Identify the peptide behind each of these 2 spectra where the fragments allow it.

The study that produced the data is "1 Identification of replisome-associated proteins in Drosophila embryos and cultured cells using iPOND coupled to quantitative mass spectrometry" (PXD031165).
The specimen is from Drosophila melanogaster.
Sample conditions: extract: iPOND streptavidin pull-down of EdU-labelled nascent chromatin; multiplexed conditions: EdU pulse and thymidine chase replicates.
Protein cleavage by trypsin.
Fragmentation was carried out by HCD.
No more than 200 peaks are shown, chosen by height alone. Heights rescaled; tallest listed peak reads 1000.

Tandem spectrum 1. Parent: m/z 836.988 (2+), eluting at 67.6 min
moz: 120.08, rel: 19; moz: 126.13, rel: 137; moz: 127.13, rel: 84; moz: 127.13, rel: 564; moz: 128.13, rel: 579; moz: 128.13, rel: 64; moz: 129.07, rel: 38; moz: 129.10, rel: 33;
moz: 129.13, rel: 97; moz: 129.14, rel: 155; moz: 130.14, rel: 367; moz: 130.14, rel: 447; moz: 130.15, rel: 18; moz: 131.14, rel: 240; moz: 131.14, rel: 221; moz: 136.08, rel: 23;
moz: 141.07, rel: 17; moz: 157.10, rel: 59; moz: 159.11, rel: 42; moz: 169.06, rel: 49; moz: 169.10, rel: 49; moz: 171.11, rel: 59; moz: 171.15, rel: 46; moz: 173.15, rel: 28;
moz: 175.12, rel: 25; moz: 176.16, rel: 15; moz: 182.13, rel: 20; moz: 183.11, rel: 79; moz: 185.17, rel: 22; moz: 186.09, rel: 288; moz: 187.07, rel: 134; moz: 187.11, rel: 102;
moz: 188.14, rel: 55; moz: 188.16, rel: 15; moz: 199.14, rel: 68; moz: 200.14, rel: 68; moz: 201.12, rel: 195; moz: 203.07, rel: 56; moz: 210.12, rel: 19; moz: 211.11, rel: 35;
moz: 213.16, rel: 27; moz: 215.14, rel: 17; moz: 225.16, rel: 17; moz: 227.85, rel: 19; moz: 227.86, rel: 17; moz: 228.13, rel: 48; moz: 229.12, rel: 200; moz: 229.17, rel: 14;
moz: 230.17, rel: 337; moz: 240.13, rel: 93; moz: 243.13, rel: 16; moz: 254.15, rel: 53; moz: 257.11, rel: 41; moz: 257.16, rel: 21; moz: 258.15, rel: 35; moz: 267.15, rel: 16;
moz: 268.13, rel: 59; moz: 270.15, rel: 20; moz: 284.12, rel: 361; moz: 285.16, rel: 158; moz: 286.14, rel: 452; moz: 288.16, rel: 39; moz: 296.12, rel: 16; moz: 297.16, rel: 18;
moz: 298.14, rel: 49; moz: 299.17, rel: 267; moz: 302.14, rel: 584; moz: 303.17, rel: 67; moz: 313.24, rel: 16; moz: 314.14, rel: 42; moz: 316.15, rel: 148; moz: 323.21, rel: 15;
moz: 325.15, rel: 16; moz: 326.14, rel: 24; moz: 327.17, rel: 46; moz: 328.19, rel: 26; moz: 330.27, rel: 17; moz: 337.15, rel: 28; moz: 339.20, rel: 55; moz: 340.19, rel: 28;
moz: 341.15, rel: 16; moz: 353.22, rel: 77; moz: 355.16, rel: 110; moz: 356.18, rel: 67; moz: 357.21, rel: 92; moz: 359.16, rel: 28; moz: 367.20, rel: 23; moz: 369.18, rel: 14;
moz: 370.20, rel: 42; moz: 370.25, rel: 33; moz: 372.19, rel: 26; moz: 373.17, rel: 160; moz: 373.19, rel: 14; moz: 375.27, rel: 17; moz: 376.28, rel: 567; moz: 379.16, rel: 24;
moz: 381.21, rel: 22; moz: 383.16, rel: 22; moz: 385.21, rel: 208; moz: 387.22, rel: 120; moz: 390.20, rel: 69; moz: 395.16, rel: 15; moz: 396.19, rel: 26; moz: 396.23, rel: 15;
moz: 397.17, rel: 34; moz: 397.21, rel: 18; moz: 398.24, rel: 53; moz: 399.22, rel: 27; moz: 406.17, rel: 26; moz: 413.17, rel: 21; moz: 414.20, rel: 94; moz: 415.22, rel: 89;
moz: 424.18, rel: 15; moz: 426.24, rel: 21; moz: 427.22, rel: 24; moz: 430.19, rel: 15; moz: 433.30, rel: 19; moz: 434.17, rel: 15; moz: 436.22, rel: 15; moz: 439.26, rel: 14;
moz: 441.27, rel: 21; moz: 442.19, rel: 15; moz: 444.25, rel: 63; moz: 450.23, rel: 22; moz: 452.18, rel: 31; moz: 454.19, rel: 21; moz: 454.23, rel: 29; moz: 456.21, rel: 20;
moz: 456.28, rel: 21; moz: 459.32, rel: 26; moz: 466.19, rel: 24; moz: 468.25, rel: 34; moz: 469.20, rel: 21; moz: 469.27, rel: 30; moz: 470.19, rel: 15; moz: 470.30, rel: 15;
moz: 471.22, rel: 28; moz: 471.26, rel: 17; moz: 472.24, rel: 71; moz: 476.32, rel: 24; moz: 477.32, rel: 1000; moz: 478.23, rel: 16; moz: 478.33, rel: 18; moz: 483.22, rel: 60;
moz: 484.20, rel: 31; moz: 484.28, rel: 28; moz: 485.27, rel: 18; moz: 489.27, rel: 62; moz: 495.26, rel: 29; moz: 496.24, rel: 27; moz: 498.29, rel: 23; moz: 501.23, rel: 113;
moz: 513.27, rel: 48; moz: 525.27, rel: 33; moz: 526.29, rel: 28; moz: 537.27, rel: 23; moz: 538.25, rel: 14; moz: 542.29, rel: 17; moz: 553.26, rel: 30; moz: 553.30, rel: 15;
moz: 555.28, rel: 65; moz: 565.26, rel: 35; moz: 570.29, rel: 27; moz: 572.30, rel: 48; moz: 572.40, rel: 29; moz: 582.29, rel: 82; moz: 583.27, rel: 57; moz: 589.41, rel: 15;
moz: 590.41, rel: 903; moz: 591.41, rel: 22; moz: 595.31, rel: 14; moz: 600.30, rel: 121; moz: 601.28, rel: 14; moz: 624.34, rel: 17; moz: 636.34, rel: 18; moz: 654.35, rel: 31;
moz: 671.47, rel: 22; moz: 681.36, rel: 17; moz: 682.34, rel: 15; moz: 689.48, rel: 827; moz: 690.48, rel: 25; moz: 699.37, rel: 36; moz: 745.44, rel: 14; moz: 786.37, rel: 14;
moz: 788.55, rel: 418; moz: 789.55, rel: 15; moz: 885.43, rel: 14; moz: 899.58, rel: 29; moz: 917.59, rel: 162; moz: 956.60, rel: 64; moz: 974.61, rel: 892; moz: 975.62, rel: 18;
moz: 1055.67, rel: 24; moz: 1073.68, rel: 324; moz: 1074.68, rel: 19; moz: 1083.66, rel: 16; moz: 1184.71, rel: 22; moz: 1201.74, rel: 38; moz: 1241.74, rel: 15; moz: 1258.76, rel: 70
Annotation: reporter ion (126.13) | reporter ion (127.13) | reporter ion (127.13) | reporter ion (128.13) | reporter ion (128.13) | internal-VG-CO (129.10) | reporter ion (129.13) | reporter ion (129.14) | reporter ion (130.14) | reporter ion (130.14) | reporter ion (130.15) | reporter ion (131.14) | reporter ion (131.14) | internal-VG (157.10) | a2 (159.11) | internal-GE-H2O (169.06) | b2-H2O (169.10) | internal-LG (171.11) | internal-VV-CO (171.15) | internal-VI-CO (185.17) | internal-GQ (186.09) | internal-GE (187.07) | b2 (187.11) | internal-VV (199.14) | internal-QV-CO (200.14) | internal-DL-CO (201.12) | internal-SD (203.07) | internal-VI (213.16) | internal-IT (215.14) | internal-QV (228.13) | internal-DL (229.12) | tag ion (230.17) | b3-H2O (284.12) | internal-GQV (285.16) | internal-DLG (286.14) | internal-SDL-H2O (298.14) | internal-LGQ (299.17) | b3 (302.14) | internal-SDL (316.15) | internal-EVV (328.19) | internal-SDLG (373.17) | y1 (376.28) | internal-VGEV (385.21) | a4 (387.22) | b4-H2O (397.21) | internal-LGQV (398.24) | internal-DLGQ (414.20) | b4 (415.22) | internal-EVVI (441.27) | a5 (444.25) | b5-H2O (454.23) | y2-H2O (459.32) | b5 (472.24) | y2 (477.32) | y2 iso1 (478.33) | a6 (572.30) | y3-H2O (572.40) | b6-H2O (582.29) | b6-NH3 (583.27) | y3 (590.41) | y3 iso1 (591.41) | b6 (600.30) | y4-H2O (671.47) | b7-H2O (681.36) | b7-NH3 (682.34) | y4 (689.48) | y4 iso1 (690.48) | b7 (699.37) | y5 (788.55) | y5 iso1 (789.55) | b9 (885.43) | y6-H2O (899.58) | y6 (917.59) | y7-H2O (956.60) | y7 (974.61) | y7 iso1 (975.62) | y8-H2O (1055.67) | y8 (1073.68) | y8 iso1 (1074.68) | y9-NH3 (1184.71) | y9 (1201.74) | y10-NH3 (1241.74) | y10 (1258.76)
Candidates, best first:
* VSDLGQVGEVVITK(tmt) (0.99)
Mods: a TMT 6/10/11-plex tag on K14
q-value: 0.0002
Measured neutral mass: 1671.961 Da

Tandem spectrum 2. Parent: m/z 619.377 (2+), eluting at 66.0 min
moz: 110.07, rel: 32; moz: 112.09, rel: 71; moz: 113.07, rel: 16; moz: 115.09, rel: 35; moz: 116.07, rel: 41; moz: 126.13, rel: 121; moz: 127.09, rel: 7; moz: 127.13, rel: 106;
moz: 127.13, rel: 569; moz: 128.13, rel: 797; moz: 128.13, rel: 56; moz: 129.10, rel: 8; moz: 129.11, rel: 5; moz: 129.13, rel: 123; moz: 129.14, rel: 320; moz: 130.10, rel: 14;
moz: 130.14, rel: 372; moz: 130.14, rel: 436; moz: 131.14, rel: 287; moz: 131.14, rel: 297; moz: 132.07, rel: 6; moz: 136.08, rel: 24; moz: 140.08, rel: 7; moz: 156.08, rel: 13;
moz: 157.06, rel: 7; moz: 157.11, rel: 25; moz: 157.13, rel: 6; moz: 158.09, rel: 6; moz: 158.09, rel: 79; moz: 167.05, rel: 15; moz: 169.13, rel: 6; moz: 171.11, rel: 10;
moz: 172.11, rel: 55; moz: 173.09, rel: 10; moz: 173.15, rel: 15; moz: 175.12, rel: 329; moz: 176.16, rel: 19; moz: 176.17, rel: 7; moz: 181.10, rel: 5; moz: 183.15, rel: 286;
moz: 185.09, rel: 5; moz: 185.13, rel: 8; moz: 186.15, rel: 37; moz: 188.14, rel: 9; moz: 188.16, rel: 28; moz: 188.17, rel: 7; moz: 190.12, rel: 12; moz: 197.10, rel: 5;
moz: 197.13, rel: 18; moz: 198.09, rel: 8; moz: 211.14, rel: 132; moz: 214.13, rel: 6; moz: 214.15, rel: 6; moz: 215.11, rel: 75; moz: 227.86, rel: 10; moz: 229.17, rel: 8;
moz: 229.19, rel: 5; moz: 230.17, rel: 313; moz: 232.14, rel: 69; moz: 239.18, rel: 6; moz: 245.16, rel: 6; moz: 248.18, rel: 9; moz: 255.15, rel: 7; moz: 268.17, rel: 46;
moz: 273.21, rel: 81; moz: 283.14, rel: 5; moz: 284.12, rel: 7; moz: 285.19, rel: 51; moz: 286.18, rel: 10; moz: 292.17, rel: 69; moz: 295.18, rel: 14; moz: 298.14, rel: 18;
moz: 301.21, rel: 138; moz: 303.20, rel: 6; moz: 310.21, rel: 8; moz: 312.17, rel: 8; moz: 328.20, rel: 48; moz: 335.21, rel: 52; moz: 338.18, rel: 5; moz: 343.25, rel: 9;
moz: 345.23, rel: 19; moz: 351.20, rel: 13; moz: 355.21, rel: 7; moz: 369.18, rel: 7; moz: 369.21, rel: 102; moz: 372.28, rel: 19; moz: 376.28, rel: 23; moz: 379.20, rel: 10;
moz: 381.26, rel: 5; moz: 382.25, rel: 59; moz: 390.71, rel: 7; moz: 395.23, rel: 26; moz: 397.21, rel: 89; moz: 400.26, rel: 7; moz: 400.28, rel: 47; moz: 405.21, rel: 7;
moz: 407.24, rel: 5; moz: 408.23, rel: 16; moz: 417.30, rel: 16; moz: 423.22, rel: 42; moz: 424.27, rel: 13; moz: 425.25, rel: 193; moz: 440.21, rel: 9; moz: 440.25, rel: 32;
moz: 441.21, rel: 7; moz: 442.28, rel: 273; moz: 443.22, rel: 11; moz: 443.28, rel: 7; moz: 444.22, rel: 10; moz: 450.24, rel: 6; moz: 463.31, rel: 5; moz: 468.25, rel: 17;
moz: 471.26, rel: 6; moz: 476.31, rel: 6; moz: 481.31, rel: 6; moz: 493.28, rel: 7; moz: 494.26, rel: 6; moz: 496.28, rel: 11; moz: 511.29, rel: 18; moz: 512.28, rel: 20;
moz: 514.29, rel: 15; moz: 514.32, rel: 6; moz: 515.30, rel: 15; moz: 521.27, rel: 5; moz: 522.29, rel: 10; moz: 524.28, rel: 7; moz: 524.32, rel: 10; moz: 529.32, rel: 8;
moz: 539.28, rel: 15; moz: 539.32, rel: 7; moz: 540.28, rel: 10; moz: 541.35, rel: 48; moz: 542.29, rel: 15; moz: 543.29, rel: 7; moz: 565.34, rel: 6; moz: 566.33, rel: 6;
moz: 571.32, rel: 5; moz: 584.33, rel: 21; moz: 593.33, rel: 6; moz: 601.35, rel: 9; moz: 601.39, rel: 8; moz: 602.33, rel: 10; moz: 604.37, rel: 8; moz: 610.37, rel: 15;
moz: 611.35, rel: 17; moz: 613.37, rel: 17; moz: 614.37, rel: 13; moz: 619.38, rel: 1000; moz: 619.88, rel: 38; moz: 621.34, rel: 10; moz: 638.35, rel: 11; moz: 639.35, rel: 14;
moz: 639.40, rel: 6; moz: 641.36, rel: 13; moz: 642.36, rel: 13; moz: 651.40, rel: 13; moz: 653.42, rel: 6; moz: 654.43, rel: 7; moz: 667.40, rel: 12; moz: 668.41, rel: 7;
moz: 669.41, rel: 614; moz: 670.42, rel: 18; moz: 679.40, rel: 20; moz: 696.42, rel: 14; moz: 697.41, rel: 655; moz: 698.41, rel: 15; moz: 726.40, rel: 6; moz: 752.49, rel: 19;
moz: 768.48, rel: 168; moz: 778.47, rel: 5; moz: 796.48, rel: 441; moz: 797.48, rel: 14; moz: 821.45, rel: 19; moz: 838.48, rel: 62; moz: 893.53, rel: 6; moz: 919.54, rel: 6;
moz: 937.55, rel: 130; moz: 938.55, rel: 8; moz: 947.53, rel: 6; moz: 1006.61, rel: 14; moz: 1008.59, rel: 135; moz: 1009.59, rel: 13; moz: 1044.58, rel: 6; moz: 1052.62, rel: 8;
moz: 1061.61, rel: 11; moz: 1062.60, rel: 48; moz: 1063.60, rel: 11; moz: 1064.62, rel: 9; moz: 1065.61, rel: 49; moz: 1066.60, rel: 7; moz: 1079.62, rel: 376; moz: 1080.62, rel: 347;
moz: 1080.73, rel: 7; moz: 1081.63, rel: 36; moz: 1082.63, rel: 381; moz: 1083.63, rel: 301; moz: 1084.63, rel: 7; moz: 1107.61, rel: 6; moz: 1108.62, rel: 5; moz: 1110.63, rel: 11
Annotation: imm. R-NH3 (112.09) | reporter ion (126.13) | reporter ion (127.13) | reporter ion (127.13) | reporter ion (128.13) | reporter ion (128.13) | imm. R (129.11) | reporter ion (129.13) | reporter ion (129.14) | reporter ion (130.14) | reporter ion (130.14) | reporter ion (131.14) | reporter ion (131.14) | y1-H2O (157.11) | y1-NH3 (158.09) | internal-VP-CO (169.13) | internal-IG (171.11) | y1 (175.12) | internal-PI-CO (183.15) | internal-VP (197.13) | internal-PI (211.14) | y2-H2O (214.13) | y2-NH3 (215.11) | tag ion (230.17) | y2 (232.14) | internal-PIG (268.17) | a1 (273.21) | internal-VD(-h2o)S (284.12) | internal-D(-h2o)SL (298.14) | b1 (301.21) | internal-LVP (310.21) | y3-NH3 (328.20) | y3 (345.23) | a2 (372.28) | internal-VD(-h2o)SL (397.21) | b2 (400.28) | y4-H2O (424.27) | y4-NH3 (425.25) | y4 (442.28) | y4 iso1 (443.28) | y5-NH3 (524.32) | y5 (541.35) | b4 (584.33) | precursor-H2O 2+ (610.37) | precursor 2+ (619.38) | precursor 2+ iso1 (619.88) | y6 (654.43) | a5 (669.41) | a5 iso1 (670.42) | b5-H2O (679.40) | b5 (697.41) | b5 iso1 (698.41) | a6 (768.48) | b6-H2O (778.47) | b6 (796.48) | b6 iso1 (797.48) | y8-NH3 (821.45) | y8 (838.48) | b7 (893.53) | y9-H2O (919.54) | y9 (937.55) | y9 iso1 (938.55) | b8 (1006.61)
Candidates, best first:
* (tmt)-AVD(-h2o)SLVPIGR (0.65)
* (tmt)-AVDS(-h2o)LVPIGR (0.10)
* none of these (0.25)
Measured neutral mass: 1236.739 Da